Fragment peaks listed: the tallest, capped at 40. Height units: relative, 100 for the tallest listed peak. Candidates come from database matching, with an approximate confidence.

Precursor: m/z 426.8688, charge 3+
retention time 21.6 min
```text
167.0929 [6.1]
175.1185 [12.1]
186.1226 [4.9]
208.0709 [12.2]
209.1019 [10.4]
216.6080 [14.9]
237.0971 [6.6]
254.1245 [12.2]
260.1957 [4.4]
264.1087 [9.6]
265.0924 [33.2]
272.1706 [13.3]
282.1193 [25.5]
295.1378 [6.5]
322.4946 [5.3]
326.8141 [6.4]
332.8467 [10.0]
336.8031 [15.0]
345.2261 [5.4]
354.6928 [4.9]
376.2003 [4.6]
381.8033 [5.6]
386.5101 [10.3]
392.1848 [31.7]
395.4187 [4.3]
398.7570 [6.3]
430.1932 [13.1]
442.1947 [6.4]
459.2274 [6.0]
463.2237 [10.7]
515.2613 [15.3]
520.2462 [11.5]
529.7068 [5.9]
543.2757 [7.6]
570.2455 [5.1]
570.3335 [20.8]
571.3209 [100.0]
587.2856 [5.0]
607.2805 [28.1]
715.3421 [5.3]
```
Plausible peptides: {"(+57.02)-KEDIESGSNSR": 0.55, "K(+57.02)EDIESGSNSR": 0.25, "KE(+57.02)DIESGSNSR": 0.05}
Neutral mass: 1277.585 Da
Fragment matches under the best match: [(607.28, "y6"), (430.19, "b3"), (175.12, "y1"), (520.25, "y5"), (463.22, "y4"), (543.28, "b4"), (295.14, "y6-H2O^2"), (186.12, "b1")]

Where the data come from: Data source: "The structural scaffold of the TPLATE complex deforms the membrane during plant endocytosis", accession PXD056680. The sample was taken from Arabidopsis thaliana. Protease: trypsin.